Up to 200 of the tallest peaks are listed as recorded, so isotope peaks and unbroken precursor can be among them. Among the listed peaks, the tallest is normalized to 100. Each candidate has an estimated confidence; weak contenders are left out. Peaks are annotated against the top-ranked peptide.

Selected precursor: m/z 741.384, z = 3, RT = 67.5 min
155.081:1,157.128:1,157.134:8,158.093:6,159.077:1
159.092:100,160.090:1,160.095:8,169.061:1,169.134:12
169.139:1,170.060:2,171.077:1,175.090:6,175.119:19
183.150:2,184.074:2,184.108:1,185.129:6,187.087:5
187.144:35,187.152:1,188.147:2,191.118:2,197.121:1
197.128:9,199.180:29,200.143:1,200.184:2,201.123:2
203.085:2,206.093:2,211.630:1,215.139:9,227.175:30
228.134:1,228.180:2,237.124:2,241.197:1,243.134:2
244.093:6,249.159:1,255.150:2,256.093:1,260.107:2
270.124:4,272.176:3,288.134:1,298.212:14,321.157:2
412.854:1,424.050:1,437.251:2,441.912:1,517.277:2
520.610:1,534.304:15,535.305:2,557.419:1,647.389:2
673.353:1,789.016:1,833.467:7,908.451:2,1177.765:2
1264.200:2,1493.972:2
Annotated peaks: y1 +R = 175.119, y3 +VY = 437.251, y4 +P = 534.304, y5 +L = 647.389, y6 +W = 833.467, b2 +TL = 215.139, y1-NH3 = 158.093, y2-NH3 = 321.157, y4-NH3 = 517.277, b2-H2O = 197.128, a2 = 187.144, internal GT = 159.077, internal IL-CO = 199.180, internal IL = 227.175, internal LE = 243.134, internal DQ = 244.093, internal QM = 260.107, internal WT-H2O = 270.124, internal WT = 288.134, immonium W = 159.092, immonium W isotope = 160.095, a2 isotope = 188.147, internal IL-CO isotope = 200.184, internal IL isotope = 228.180, y4 isotope = 535.305
Proposed sequence: TLWTILEGTDQMWLPVYR (confidence 0.90)
Elemental formula: C104H156N24O28S; Monoisotopic mass: 2221.1242 Da; Intensity explained: 74%; Measured neutral mass: 2221.130 Da; Order taken from the database: T1-L2, W3-M12, V16-Y17

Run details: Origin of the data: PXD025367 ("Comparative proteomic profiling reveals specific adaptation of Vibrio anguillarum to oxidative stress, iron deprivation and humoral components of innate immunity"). Sample conditions: organism: Vibrio anguillarum. Proteins were digested with trypsin. These are HCD spectra acquired on Q Exactive.